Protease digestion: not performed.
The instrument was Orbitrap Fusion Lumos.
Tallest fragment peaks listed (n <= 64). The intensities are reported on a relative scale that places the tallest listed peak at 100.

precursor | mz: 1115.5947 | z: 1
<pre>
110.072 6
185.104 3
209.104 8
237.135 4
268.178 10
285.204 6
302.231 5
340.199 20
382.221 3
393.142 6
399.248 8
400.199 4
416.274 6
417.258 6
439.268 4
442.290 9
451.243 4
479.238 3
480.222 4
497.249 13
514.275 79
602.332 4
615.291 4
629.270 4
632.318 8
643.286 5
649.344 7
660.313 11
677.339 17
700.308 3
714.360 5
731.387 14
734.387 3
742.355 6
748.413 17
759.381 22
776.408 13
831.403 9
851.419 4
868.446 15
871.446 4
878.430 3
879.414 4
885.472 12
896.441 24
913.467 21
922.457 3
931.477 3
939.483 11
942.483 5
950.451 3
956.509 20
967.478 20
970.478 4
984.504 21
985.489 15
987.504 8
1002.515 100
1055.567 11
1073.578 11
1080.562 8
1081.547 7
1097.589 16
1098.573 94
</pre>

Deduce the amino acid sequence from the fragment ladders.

Neutral precursor mass: 1114.587 Da, from m/z 1115.5947 at charge 1+.

We read the y series from the C-terminus, starting from water plus a proton (19.018):
y(n) 340.199: +321.181 = a gap, left open
y(n) 439.268: +99.069 = V
y(n) 602.332: +163.064 = Y
y(n) 831.403: +229.071 = perhaps D + N (order unknown)
y(n) 987.504: +156.101 = R
What remains between the final y ion and the whole peptide (MH+)? 128.09 = K

In the b series, reading runs from the N-terminus and begins at a proton (1.007):
b2 285.204: +284.197 = perhaps K + R (order unknown)
b3 399.248: +114.044 = N
b4 514.275: +115.027 = D
b5 677.339: +163.064 = Y
b6 776.408: +99.069 = V
b7 913.467: +137.059 = H
b8 984.504: +71.037 = A
What is left from the last b ion to MH+ less water: 113.08 = L/I

Spectrum assigned to KRNDYVHAL (calc. 1114.588 Da). Telling L from I takes more than these masses.

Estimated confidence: 0.99
Peak identities: 110.072: H immonium, 209.104: HA internal, 237.135: VH internal, 285.204: b2, 340.199: y3, 393.142: NDY internal, 399.248: b3, 400.199: YVH internal, 439.268: y4, 497.249: b4-NH3, 514.275: b4, 602.332: y5, 649.344: a5, 660.313: b5-NH3, 677.339: b5, 748.413: a6, 759.381: b6-NH3, 776.408: b6, 831.403: y7, 885.472: a7, 896.441: b7-NH3, 913.467: b7, 956.509: a8, 967.478: b8-NH3, 970.478: y8-NH3, 984.504: b8, 987.504: y8, 1097.589: precursor-H2O, 1098.573: precursor-NH3